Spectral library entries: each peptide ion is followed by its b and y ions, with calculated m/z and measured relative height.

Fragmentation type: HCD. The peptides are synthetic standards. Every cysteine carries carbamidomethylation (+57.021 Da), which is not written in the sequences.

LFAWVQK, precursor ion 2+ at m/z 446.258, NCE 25
```text
147.1128  4 "y1"
261.1598  27 "b2"
275.1714  9 "y2"
280.6632  1 "y4++"
316.1818  1 "y5++"
332.1969  4 "b3"
374.2398  10 "y3"
389.7159  4 "y6++"
518.2762  1 "b4"
560.3191  15 "y4"
617.3446  1 "b5"
631.3562  100 "y5"
778.4246  33 "y6"
```

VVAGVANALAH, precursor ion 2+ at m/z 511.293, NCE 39
```text
156.0768  96 "y1"
199.1441  100 "b2"
227.1139  79 "y2"
270.1812  9 "b3"
298.6612  1 "y6++"
327.2027  16 "b4"
340.1979  30 "y3"
348.1954  1 "y7++"
411.2350  19 "y4"
426.2711  1 "b5"
525.2780  16 "y5"
596.3151  31 "y6"
695.3835  4 "y7"
752.4050  15 "y8"
823.4421  24 "y9"
922.5105  2 "y10"
```

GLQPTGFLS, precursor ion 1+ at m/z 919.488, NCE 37
```text
171.1128  100 "b2"
219.1339  31 "y2"
299.1714  26 "b3"
396.2242  3 "b4"
524.2715  4 "y5"
554.2933  6 "b6"
621.3243  37 "y6"
701.3617  6 "b7"
```

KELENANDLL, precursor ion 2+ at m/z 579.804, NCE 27
```text
132.1019  26 "y1"
245.1860  12 "y2"
258.1448  2 "b2"
307.6609  1 "b5++"
360.2129  1 "y3"
371.2289  9 "b3"
400.2009  4 "b7++"
457.7143  40 "b8++"
500.2715  14 "b4"
514.2563  2 "b9++"
545.2930  1 "y5"
614.3144  7 "b5"
659.3359  1 "y6"
685.3515  11 "b6"
788.3785  1 "y7"
799.3945  6 "b7"
901.4625  1 "y8"
914.4214  100 "b8"
1027.5055  25 "b9"
```

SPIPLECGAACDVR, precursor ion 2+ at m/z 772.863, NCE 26
```text
175.1190  4 "y1"
185.0921  15 "b2"
274.1874  16 "y2"
298.1761  11 "b3"
395.2289  3 "b4"
624.2790  100 "y11++"
637.3555  6 "b6"
680.8210  15 "y12++"
748.3406  8 "y7"
908.3713  8 "y8"
1037.4139  11 "y9"
1150.4979  4 "y10"
1156.5126  2 "b11"
1247.5507  66 "y11"
1360.6348  5 "y12"
```

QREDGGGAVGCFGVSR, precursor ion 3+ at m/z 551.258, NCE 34
```text
175.1190  34 "y1"
262.1510  6 "y2"
350.6541  4 "b7++"
363.1736  8 "y6++"
418.2408  35 "y4"
529.2365  12 "b4"
565.3093  39 "y5"
684.3041  7 "y14++"
700.3009  31 "b7"
725.3399  29 "y6"
762.3546  5 "y15++"
771.3380  71 "b8"
782.3614  100 "y7"
870.4064  11 "b9"
881.4298  11 "y8"
927.4279  8 "b10"
```

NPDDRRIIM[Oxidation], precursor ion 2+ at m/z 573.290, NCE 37
```text
166.0532  100 "y1"
212.1030  12 "b2"
279.1373  20 "y2"
327.1299  10 "b3"
352.7154  53 "y5++"
377.6832  68 "b6++"
410.2289  57 "y6++"
434.2252  42 "b7++"
442.1569  16 "b4"
467.7424  14 "y7++"
490.7672  57 "b8++"
516.2687  21 "y8++"
548.3225  5 "y4"
704.4236  6 "y5"
```